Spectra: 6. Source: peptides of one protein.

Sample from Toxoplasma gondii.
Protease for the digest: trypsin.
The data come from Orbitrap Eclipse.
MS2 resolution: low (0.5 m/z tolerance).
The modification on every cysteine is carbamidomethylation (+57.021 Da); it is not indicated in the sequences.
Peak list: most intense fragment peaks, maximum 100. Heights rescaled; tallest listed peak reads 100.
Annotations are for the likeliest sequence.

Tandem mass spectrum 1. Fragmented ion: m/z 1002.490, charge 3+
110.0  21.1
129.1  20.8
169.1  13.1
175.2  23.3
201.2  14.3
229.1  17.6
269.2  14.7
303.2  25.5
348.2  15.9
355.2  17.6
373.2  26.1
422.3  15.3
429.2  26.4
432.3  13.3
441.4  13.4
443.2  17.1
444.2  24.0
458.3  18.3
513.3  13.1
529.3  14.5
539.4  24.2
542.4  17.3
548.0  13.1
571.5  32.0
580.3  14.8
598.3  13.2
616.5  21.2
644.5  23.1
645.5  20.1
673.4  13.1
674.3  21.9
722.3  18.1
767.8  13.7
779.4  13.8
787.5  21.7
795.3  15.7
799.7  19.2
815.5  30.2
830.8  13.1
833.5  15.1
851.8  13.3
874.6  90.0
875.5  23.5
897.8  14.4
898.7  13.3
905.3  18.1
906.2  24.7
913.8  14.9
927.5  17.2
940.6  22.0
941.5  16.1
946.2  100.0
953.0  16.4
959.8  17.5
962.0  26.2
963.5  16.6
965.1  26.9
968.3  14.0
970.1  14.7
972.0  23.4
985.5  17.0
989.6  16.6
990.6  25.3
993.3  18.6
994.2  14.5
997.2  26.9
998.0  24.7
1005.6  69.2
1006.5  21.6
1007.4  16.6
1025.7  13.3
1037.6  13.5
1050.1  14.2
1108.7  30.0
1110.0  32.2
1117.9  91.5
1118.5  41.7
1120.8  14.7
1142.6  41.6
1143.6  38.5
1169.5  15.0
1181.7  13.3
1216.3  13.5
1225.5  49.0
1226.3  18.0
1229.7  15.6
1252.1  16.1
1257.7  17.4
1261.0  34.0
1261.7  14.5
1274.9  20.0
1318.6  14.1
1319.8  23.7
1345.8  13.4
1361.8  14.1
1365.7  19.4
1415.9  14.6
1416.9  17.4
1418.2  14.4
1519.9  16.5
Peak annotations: y1 (175.2), y2 (303.2), y3 (432.3), y5 (674.3), y6 (787.5), y7 (874.6), y8 (1005.6), y9 (1142.6), y12 (1415.9), y16++ (940.6), y19++ (1117.9), y20++ (1181.7), y21++ (1225.5), y22++ (1261.0), y24++ (1345.8), y26+++ (965.1), b2 (229.1), b4 (373.2), b7 (644.5), b14++ (722.3), b21++ (1110.0), b4-H2O (355.2), b6-H2O (539.4), a2 (201.2), b11-H2O or y19-H2O++ (1108.7), immonium H (110.0), y7 isotope (875.5), y8 isotope (1006.5)
Peptide candidates: {"IDSGIASKPQESETFSSVHMSILEEQR": 0.99}

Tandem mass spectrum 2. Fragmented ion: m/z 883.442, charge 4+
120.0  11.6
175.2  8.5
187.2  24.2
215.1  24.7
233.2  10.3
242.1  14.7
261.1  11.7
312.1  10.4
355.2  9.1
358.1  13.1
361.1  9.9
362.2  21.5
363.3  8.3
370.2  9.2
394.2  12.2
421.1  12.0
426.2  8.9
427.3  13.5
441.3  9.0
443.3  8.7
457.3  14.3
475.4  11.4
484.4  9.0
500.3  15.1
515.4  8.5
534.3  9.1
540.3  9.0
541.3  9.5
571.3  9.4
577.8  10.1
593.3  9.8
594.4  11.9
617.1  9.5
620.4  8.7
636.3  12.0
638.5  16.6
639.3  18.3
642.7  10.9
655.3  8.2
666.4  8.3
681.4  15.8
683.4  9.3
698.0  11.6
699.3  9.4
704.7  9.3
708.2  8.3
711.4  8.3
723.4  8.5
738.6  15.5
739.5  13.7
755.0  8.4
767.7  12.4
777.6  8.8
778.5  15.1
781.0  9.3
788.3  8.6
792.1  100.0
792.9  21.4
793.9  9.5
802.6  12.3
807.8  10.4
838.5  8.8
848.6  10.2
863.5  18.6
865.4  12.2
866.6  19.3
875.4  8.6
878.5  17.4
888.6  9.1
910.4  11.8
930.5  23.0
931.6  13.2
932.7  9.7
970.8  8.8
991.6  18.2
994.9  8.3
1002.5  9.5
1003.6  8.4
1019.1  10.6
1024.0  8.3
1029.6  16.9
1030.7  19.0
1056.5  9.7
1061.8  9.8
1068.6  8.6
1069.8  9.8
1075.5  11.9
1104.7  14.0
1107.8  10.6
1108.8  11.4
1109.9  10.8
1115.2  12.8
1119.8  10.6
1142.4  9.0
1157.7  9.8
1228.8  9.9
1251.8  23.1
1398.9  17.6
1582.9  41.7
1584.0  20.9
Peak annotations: y1 (175.2), y2 (312.1), y3 (441.3), y4 (540.3), y5 (639.3), y7 (930.5), y8 (1029.6), y8++ (515.4), y9 (1157.7), y10 (1228.8), y14 (1582.9), y14++ (792.1), y15++ (848.6), y25++ (1398.9), b2 (215.1), b3 (362.2), b4 (475.4), b15++ (838.5), b18++ (1024.0), b23++ (1251.8), b4-H2O (457.3), a2 (187.2), a7 (778.5), immonium F (120.0), y7 isotope (931.6), y14 isotope (1584.0)
Peptide candidates: {"TIFLYPAPQAESPIM[+15.9949]CIPAADAQVQYVVEHR": 0.99}

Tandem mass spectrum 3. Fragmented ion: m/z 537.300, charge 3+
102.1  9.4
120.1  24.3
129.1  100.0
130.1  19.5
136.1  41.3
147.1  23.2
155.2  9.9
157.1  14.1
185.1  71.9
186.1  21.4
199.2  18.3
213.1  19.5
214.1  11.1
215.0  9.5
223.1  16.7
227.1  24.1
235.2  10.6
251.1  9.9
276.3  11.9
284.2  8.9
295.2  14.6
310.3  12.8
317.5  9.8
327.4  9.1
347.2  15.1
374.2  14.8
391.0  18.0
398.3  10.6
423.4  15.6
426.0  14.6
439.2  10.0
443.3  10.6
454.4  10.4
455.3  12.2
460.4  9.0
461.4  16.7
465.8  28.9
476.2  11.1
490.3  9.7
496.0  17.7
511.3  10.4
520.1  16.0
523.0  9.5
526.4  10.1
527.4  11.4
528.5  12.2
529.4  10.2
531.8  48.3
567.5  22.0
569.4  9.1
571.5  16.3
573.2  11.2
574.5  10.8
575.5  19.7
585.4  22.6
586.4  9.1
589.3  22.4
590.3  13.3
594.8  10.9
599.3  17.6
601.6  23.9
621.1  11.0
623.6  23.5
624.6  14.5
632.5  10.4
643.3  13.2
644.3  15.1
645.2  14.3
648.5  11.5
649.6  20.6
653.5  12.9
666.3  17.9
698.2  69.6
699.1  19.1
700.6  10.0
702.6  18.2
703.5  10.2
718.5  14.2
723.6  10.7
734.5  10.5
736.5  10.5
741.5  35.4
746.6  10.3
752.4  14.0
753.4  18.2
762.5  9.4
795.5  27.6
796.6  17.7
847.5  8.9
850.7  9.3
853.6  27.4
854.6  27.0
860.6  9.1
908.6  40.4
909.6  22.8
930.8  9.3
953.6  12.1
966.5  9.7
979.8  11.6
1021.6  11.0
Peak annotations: y1 (147.1), y2 (310.3), y3 (423.4), y5 (666.3), y6 (795.5), y6++ (398.3), y7 (908.6), y8 (1021.6), y8++ (511.3), y10++ (649.6), y11++ (698.2), y12++ (741.5), b5 (589.3), b6 (702.6), y1-H2O (129.1), b3-H2O or b5++ (295.2), immonium F (120.1), immonium Y (136.1), b6 isotope (703.5), y6 isotope (796.6), y7 isotope (909.6)
Peptide candidates: {"KSPEFIIEKDLYK": 0.98}

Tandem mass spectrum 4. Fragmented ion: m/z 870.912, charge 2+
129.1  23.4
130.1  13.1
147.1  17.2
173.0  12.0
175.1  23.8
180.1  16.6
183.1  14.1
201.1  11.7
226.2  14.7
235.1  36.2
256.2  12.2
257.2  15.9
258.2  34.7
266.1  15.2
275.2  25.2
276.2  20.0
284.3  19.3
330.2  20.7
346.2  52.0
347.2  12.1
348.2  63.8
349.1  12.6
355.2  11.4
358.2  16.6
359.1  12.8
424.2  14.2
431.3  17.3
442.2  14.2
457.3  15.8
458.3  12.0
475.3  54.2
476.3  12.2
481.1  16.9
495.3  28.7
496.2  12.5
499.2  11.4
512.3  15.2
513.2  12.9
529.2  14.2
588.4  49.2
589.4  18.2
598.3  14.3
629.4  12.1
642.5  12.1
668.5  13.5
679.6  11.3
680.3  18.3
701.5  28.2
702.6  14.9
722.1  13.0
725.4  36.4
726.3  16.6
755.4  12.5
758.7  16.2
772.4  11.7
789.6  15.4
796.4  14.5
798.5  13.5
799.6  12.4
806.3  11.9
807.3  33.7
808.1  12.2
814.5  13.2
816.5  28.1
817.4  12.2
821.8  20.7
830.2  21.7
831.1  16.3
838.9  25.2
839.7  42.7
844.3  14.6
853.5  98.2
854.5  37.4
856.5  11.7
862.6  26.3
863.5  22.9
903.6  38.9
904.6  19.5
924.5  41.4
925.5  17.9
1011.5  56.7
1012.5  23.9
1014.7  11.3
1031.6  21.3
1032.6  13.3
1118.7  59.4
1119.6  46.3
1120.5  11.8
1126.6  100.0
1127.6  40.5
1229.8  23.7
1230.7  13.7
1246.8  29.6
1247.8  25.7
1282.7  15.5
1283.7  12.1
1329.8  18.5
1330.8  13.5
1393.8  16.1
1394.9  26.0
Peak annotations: y1 (147.1), y2 (275.2), y3 (346.2), y4 (475.3), y5 (588.4), y6 (701.5), y7 (816.5), y8 (903.6), y9 (1031.6), y10 (1118.7), y11 (1246.8), y12 (1393.8), b2 (235.1), b3 (348.2), b4 (495.3), y1-H2O (129.1), y2-H2O (257.2), y2-NH3 (258.2), y4-H2O (457.3), y7-H2O (798.5), b3-H2O (330.2), y4 isotope (476.3), b4 isotope (496.2), y5 isotope (589.4), y6 isotope (702.6), y7 isotope (817.4), y8 isotope (904.6), y9 isotope (1032.6), y10 isotope (1119.6), y11 isotope (1247.8)
Peptide candidates: {"M[+15.9949]SLM[+15.9949]QSQSDLLEAQK": 0.99}

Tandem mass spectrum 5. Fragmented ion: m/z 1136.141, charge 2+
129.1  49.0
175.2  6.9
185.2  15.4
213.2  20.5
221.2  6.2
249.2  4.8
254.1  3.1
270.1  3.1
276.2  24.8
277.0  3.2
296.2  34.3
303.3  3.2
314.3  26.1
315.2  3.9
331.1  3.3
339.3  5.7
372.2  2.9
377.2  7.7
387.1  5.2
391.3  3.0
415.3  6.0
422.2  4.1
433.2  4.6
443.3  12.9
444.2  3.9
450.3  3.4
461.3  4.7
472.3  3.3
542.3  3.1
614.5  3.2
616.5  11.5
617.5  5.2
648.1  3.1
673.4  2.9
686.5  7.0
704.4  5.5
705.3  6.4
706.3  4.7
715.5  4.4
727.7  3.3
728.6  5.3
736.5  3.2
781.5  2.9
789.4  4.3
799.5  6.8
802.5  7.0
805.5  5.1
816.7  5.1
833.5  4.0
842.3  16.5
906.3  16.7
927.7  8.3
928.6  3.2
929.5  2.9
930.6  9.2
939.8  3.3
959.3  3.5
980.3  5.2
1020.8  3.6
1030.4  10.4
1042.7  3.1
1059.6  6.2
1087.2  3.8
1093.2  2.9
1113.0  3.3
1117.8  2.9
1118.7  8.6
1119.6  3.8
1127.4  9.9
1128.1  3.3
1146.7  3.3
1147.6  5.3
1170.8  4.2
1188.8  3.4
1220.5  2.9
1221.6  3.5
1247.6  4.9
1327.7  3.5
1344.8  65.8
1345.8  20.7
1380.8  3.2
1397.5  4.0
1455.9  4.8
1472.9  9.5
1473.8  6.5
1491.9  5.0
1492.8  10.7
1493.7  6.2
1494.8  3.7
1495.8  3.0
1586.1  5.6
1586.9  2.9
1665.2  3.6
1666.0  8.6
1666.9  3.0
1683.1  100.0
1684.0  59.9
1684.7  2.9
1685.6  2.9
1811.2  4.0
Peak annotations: y1 (175.2), y2 (303.3), y5 (616.5), y7 (802.5), y8 (930.6), y9 (1059.6), y10 (1146.7), y12 (1344.8), y13 (1472.9), y14 (1586.1), y15 (1683.1), y15++ (842.3), y16 (1811.2), y16++ (906.3), y18++ (1030.4), b2 (213.2), b3 (314.3), b4 (461.3), b6 (686.5), b7 (799.5), b8 (927.7), y9-NH3 (1042.7), y13-NH3 (1455.9), y15-NH3 (1666.0), b3-H2O (296.2), b4-H2O (443.3), b7-H2O (781.5), a2 (185.2), parent-H2O++ (1127.4), b4-H2O isotope (444.2), y5 isotope (617.5), b8 isotope (928.6), y12 isotope (1345.8), y13 isotope (1473.8), y14 isotope (1586.9), y15-NH3 isotope (1666.9), y15 isotope (1684.0)
Peptide candidates: {"VITFKPLQPTSEKGESLIQR": 0.99}

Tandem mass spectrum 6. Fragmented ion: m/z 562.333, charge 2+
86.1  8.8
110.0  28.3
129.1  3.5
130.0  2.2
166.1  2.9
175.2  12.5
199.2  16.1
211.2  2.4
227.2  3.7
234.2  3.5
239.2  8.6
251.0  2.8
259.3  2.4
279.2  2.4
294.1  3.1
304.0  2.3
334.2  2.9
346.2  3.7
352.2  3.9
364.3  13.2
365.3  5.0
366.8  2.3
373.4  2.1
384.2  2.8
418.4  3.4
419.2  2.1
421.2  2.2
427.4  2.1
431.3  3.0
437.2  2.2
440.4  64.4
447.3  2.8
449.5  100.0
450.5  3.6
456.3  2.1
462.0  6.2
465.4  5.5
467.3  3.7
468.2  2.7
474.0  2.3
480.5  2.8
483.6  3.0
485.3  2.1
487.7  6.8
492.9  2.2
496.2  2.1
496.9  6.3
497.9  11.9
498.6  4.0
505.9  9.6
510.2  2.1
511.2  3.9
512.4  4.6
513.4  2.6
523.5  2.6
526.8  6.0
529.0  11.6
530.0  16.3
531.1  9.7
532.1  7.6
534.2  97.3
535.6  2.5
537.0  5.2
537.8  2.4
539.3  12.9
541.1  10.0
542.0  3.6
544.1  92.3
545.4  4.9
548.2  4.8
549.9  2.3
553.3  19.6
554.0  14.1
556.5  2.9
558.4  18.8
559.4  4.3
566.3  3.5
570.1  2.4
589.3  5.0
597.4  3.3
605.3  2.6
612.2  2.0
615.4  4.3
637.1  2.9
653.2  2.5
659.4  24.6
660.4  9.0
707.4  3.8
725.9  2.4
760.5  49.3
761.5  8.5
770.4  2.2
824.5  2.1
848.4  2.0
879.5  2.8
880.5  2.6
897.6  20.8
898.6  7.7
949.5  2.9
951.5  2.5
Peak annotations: y1 (175.2), y5 (558.4), y6 (659.4), y7 (760.5), y8 (897.6), y8++ (449.5), y9++ (505.9), b2 (227.2), b3 (364.3), b4 (465.4), b5 (566.3), y8-H2O (879.5), y8-H2O++ (440.4), b3-H2O (346.2), b4-H2O (447.3), a2 (199.2), parent-H2O++ (553.3), immonium H (110.0), y5 isotope (559.4), y6 isotope (660.4), y7 isotope (761.5), y8 isotope (898.6)
Peptide candidates: {"IIHTTPTGKR": 0.99}

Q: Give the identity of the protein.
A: PH domain-containing protein (TGME49_202120, S8GEJ5).

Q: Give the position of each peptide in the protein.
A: MSLMQSQSDLLEAQK (487-501), IDSGIASKPQESETFSSVHMSILEEQR (561-587), IIHTTPTGKR (1014-1023), TIFLYPAPQAESPIMCIPAADAQVQYVVEHR (1093-1123), KSPEFIIEKDLYK (1193-1205), VITFKPLQPTSEKGESLIQR (1213-1232).

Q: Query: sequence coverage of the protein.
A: Residues covered: 116; residues in the protein: 1322; coverage: 9%.